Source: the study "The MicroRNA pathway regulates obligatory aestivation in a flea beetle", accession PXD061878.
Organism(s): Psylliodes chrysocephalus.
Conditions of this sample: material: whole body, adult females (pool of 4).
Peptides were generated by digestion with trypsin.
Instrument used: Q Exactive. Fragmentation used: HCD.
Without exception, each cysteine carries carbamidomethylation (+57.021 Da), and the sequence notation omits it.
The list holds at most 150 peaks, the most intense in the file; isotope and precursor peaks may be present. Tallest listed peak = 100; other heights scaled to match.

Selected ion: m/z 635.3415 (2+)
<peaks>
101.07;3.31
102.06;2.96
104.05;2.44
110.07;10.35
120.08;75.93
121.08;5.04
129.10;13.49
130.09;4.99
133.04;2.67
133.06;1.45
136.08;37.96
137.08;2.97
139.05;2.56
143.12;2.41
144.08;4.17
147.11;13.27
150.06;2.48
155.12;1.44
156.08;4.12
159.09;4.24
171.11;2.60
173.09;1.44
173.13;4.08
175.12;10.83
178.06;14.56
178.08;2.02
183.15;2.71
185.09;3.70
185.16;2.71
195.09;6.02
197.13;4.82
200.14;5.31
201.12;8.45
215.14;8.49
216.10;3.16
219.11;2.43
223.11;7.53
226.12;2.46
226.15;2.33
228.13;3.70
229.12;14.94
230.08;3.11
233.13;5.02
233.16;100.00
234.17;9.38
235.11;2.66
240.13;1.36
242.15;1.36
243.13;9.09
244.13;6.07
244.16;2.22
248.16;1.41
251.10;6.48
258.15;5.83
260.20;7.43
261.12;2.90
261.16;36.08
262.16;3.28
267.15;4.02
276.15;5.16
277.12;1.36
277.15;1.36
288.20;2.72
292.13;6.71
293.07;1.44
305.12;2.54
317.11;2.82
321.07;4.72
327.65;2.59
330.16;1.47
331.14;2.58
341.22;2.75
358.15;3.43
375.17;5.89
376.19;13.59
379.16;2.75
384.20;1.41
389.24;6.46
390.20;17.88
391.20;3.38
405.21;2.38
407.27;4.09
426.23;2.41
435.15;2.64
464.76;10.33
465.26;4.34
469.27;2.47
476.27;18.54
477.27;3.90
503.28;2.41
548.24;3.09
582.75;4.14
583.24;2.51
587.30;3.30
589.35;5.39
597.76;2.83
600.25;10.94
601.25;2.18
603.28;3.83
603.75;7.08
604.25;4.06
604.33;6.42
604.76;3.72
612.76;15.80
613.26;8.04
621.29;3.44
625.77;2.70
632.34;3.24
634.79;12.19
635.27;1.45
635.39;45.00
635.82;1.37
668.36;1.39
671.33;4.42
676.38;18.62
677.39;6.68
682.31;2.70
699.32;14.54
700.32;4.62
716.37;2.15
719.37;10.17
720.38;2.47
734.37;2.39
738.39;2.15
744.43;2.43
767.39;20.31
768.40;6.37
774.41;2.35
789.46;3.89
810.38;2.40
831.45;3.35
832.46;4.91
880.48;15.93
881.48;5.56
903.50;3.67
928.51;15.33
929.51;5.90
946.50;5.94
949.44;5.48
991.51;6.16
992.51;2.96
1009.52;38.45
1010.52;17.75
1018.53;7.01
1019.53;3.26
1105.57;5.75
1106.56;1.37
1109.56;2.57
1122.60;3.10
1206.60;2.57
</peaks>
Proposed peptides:
  FIEIYQSLEK, near certain, 99%
Modified residues: none
Monoisotopic mass: 1268.6653 Da
Matched intensity: 50%
Bonds covered: 9 of 9
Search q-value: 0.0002
Protein match: Small ribosomal subunit protein mS23 (PSYICH_LOCUS9490, A0A9P0CY73)
Residues: 95-104
Order taken from the database: none
Identified fragments: 101.07 = imm Q | 102.06 = imm E | 120.08 = imm F | 121.08 = imm F 13C | 129.10 = y1-H2O | 130.09 = y1-NH3 | 136.08 = imm Y | 137.08 = imm Y 13C | 147.11 = y1 | 173.13 = int. SL-CO | 201.12 = int. SL | 215.14 = int. IE-CO | 216.10 = int. QS | 233.16 = a2 | 234.17 = a2 13C | 243.13 = int. IE | 258.15 = y2-H2O | 261.16 = b2 | 262.16 = b2 13C | 276.15 = y2 | 277.15 = int. IY | 292.13 = int. YQ | 330.16 = int. SLE | 379.16 = int. YQS | 384.20 = y6++ | 389.24 = y3 | 390.20 = b3 | 391.20 = b3 13C | 405.21 = int. IYQ | 476.27 = y4 | 477.27 = y4 13C | 503.28 = b4 | 587.30 = y5-NH3 | 604.33 = y5 | 767.39 = y6 | 768.40 = y6 13C | 880.48 = y7 | 881.48 = y7 13C | 991.51 = y8-H2O | 992.51 = y8-H2O 13C | 1009.52 = y8 | 1010.52 = y8 13C | 1122.60 = y9
Likely also present: YSDNLSLGMLR (2+, m/z 634.82): 175.12 = y1 | 251.10 = b2 | 288.20 = y2 | 676.38 = y6 | 789.46 = y7 | 903.50 = y8 | 1018.53 = y9 | 1105.57 = y10